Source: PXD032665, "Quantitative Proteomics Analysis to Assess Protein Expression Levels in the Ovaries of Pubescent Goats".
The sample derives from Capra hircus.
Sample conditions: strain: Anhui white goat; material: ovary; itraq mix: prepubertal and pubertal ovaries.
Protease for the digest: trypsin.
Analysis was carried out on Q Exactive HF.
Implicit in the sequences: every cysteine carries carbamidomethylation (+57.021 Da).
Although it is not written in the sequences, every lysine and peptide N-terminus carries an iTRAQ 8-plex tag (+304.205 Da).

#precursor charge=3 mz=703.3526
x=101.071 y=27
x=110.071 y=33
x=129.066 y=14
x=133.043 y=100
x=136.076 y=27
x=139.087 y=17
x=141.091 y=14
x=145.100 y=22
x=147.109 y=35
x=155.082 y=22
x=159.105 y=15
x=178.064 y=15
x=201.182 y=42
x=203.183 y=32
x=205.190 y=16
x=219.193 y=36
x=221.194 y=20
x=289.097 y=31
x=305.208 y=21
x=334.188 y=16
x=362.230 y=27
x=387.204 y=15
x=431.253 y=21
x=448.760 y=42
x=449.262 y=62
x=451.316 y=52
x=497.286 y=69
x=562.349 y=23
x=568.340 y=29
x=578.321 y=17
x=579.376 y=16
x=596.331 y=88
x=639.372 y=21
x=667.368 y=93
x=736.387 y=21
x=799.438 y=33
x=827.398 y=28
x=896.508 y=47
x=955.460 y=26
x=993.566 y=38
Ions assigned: 451.316 = y1 +K; 579.376 = y2 +Q; 896.508 = y5 +PGY; 448.760 = y5(2+); 993.566 = y6 +P; 497.286 = y6(2+); 362.230 = b1 +G; 449.262 = b2 +S; 596.331 = b3 +F; 667.368 = b4 +A; 827.398 = b5 +C; 955.460 = b6 +Q; 562.349 = y2-NH3; 431.253 = b2-H2O; 578.321 = b3-H2O; 568.340 = a3; 639.372 = a4; 155.082 = internal-PG; 289.097 = internal-CQ; 101.071 = imm(Q); 133.043 = imm(C(cam)); 136.076 = imm(Y); 305.208 = whole tag
First choice: GSFACQCPPGYQK, confident
Monoisotopic mass: 2107.0440 Da
Explained intensity: 70%
Measured neutral mass: 2107.036 Da
Residues the ladder does not order: P9-Y11